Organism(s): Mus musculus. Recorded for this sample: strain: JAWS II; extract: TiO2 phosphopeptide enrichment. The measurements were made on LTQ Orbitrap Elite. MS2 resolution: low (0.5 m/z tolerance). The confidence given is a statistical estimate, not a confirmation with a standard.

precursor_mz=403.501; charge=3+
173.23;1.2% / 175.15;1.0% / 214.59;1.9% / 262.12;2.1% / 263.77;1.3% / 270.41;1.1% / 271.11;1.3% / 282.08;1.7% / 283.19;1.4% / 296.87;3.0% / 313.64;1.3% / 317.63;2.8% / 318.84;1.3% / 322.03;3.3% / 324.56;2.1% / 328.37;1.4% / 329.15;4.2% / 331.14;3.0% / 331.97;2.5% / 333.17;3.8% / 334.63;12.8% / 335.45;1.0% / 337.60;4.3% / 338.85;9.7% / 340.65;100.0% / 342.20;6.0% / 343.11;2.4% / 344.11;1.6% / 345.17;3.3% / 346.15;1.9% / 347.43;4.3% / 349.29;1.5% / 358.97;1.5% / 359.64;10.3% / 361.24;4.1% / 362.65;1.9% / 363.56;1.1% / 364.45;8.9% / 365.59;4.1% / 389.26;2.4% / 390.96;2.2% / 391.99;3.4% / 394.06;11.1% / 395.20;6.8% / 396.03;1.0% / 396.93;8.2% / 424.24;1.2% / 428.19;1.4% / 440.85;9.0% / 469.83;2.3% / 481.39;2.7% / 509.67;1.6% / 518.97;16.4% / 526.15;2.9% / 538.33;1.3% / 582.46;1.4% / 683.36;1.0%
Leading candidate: GDRPPC[Carbamidomethyl]S[Phospho]PSR
ID confidence: 0.95
Modified residues: carbamidomethylation on C6 and phosphorylation on S7
Molecular formula: C44H74N17O19PS
Monoisotopic mass: 1207.4805 Da
Explained intensity: 16%
Protein: Polypyrimidine tract-binding protein 3 (Ptbp3, Q8BHD7)
Residues: 21-30
Taxon: Mus musculus
Observed mass: 1207.481 Da
Residues the ladder does not order: G1-D2, P4-C6, S7-R10
Identified fragments:
173.23;1.2% <?> / 175.15;1.0% <?> / 214.59;1.9% <?> / 262.12;2.1% <?> / 263.77;1.3% <?> / 270.41;1.1% <?> / 271.11;1.3% <?> / 282.08;1.7% <?> / 283.19;1.4% <?> / 296.87;3.0% <?> / 313.64;1.3% <?> / 317.63;2.8% <?> / 318.84;1.3% <?> / 322.03;3.3% <?> / 324.56;2.1% <?> / 328.37;1.4% <?> / 329.15;4.2% <b3+> / 331.14;3.0% <?> / 331.97;2.5% <?> / 333.17;3.8% <?> / 334.63;12.8% <y5-H2O++> / 335.45;1.0% <?> / 337.60;4.3% <?> / 338.85;9.7% <?> / 340.65;100.0% <?> / 342.20;6.0% <?> / 343.11;2.4% <?> / 344.11;1.6% <?> / 345.17;3.3% <?> / 346.15;1.9% <?> / 347.43;4.3% <?> / 349.29;1.5% <?> / 358.97;1.5% <?> / 359.64;10.3% <?> / 361.24;4.1% <?> / 362.65;1.9% <?> / 363.56;1.1% <?> / 364.45;8.9% <?> / 365.59;4.1% <?> / 389.26;2.4% <?> / 390.96;2.2% <?> / 391.99;3.4% <?> / 394.06;11.1% <?> / 395.20;6.8% <?> / 396.03;1.0% <?> / 396.93;8.2% <?> / 424.24;1.2% <?> / 428.19;1.4% <?> / 440.85;9.0% <y7++> / 469.83;2.3% <y8-H3PO4++> / 481.39;2.7% <?> / 509.67;1.6% <?> / 518.97;16.4% <y8++> / 526.15;2.9% <y4+> / 538.33;1.3% <?> / 582.46;1.4% <?> / 683.36;1.0% <?>